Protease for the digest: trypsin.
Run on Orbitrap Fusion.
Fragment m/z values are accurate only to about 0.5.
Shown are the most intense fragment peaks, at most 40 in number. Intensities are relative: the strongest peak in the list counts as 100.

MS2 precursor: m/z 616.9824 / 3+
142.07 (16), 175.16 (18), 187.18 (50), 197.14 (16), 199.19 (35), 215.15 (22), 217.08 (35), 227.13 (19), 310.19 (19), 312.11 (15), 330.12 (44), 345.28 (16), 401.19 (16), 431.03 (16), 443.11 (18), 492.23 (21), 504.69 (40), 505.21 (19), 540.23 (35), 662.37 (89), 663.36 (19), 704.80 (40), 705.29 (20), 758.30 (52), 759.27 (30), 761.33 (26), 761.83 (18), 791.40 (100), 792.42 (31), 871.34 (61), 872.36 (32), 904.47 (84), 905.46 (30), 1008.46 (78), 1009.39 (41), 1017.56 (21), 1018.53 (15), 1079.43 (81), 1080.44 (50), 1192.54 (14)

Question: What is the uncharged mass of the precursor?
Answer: The value is 1847.925 Da, the product of (m/z − 1.00728) and 3.

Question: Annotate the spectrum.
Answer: 175.16 y1 +R, 758.30 y5, 871.34 y6 +L, 1008.46 y7 +H, 504.69 y7^2+, 1079.43 y8 +A, 540.23 y8^2+, 1192.54 y9 +I, 704.80 y11^2+ +DT, 761.33 y12^2+ +I, 215.15 b2 +LT, 197.14 b2-H2O, 310.19 b3-H2O, 187.18 a2, 759.27 y5 isotope, 872.36 y6 isotope, 1009.39 y7 isotope, 1080.44 y8 isotope

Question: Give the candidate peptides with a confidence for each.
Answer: LTLIDTIAHLC(cam)EMYR
Conf.: confident

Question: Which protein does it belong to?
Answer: Circadian clock oscillator protein KaiA (Tery_3803, Q10Y26), residues 304 to 318.